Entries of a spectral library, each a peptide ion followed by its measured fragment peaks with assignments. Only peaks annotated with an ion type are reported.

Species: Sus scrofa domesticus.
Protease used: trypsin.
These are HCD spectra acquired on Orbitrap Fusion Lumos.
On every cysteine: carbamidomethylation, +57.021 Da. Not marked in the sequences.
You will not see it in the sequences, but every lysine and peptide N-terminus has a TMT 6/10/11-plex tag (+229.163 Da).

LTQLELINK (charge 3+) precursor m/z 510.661
927.571,0.120 b6
899.575,0.037 a6
845.529,0.028 y5
814.487,0.886 b5
786.492,0.189 a5
716.486,0.149 y4
685.444,0.512 b4
657.450,0.119 a4
603.403,0.367 y3
572.361,0.986 b3
554.350,0.094 b3-H2O
544.366,0.139 a3
490.319,1.000 y2
473.292,0.149 y2-NH3
444.302,0.248 b2
426.291,0.104 b2-H2O
376.276,0.350 y1
343.254,0.182 b1
315.259,0.076 a1
243.133,0.050 int. LE
230.170,0.471 intact tag
215.139,0.038 int. LE-CO
Confidence: 0.99

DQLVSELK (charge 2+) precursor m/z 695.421
1045.643,0.105 y7
1014.564,0.077 b7
917.585,0.133 y6
901.481,0.287 b6
883.470,0.105 b6-H2O
873.486,0.086 a6
804.501,0.195 y5
772.439,0.172 b5
705.434,0.361 y4
685.408,0.327 b4
657.413,0.107 a4
618.402,0.119 y3
586.339,0.493 b3
558.344,0.299 a3
489.359,0.254 y2
473.255,0.593 b2
445.261,0.197 a2
376.276,0.363 y1
345.197,0.427 b1
230.170,1.000 intact tag
Confidence: 0.99

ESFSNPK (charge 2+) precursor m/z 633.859
908.503,0.125 y6
821.471,0.067 y5
794.387,0.494 b5
776.377,0.098 b5-H2O
766.392,0.208 a5
680.345,0.309 b4
674.403,0.134 y4
662.334,0.067 b4-H2O
652.350,0.101 a4
624.853,0.054 p-H2O++
593.313,0.229 b3
587.371,0.108 y3
575.302,0.051 b3-H2O
565.318,0.191 a3
473.329,0.958 y2
446.245,0.294 b2
418.250,0.124 a2
376.276,0.237 y1
359.213,0.302 b1
331.218,0.226 a1
230.170,1.000 intact tag
Confidence: 0.99

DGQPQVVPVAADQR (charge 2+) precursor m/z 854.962
1364.726,0.122 y13
1179.646,0.220 y11
953.524,0.130 b7
755.388,0.466 b5
727.394,0.143 a5
530.278,0.664 b3
502.282,0.556 a3
424.255,0.094 int. PQVV
402.219,0.289 b2
374.224,0.102 a2
345.197,0.262 b1
325.187,0.263 int. PQV
303.177,1.000 y2
286.151,0.206 y2-NH3
268.165,0.131 int. PVA
230.170,0.680 intact tag
226.118,0.310 int. QP
197.128,0.112 int. VP
175.119,0.470 y1
169.133,0.127 int. VP-CO
158.092,0.096 y1-NH3
Confidence: 0.99